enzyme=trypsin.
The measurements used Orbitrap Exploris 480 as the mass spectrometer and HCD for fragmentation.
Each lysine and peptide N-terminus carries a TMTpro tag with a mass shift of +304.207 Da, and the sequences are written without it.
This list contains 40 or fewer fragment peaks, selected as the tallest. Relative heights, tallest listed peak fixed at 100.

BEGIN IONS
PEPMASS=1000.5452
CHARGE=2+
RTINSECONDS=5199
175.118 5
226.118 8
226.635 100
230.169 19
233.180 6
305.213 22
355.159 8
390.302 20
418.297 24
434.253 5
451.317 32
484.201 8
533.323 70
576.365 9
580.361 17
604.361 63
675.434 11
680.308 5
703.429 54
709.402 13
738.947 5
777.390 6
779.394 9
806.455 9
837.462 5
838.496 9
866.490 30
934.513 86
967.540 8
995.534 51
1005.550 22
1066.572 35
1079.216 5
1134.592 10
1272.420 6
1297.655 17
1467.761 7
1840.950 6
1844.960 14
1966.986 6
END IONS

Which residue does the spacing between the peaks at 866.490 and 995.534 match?
It works out to 129.044, which fits glutamate (E) (residue mass 129.043).

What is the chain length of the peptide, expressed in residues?
The peptide has 12 residues.

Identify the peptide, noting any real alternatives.
IDAVYEAPQEEK - near certain, 99%

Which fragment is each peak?
int. PQ (226.12); cleaved tag (305.21); int. PQE (355.16); a1 (390.30); b1 (418.30); y1 (451.32); int. PQEE (484.20); b2 (533.32); a3 (576.37); y2 (580.36); b3 (604.36); a4 (675.43); b4 (703.43); y3 (709.40); y4 (837.46); a5 (838.50); b5 (866.49); y5 (934.51); a6 (967.54); b6 (995.53); y6 (1005.55); b7 (1066.57); y7 (1134.59); y8 (1297.66); y10 (1467.76)

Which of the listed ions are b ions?
b1, b2, b3, b4, b5, b6 and b7.

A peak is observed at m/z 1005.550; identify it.
The peak at m/z 1005.550 comes from y6, that is, the last 6 residues (APQEEK), charge 1+.